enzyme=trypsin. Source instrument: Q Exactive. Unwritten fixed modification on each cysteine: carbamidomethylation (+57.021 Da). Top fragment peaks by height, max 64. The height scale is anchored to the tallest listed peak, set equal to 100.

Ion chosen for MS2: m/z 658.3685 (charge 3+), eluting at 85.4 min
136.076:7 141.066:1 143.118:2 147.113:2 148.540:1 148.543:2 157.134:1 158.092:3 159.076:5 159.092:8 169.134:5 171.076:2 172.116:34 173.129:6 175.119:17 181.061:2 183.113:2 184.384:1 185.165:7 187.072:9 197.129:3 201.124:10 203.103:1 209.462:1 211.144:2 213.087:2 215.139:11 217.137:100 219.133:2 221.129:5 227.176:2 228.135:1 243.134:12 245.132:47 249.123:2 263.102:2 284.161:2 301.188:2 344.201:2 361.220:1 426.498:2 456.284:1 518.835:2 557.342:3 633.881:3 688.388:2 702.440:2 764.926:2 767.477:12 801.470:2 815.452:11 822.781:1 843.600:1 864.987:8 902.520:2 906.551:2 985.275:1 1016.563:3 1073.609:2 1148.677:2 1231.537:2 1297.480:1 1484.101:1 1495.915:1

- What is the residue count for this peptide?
  It has 17 residues.

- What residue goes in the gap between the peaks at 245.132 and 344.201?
  That is a gap of 99.069, so it matches valine (V) (residue mass 99.068).

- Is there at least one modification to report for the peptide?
  None.

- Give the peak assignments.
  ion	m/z
y(1)	175.119
y(3)	361.220
y(5)	557.342
y(7)	767.477
y(9)++	518.835
y(11)++	633.881
y(13)++	764.926
y(14)++	815.452
y(15)++	864.987
b(2)	245.132
b(3)	344.201
y(1)-NH3	158.092
y(8)-NH3	906.551
y(10)-NH3	1148.677
a(2)	217.137
internal PV-CO	169.134
internal VT-CO	173.129
internal VT-H2O	183.113
internal PV	197.129
internal VT	201.124
internal PL	211.144
internal EL-CO	215.139
internal TF-CO	221.129
internal EL	243.134
internal TF	249.123
internal FD	263.102
internal PVS	284.161

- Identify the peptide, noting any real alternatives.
  MLVTFDTELRPLPVSVR [99%]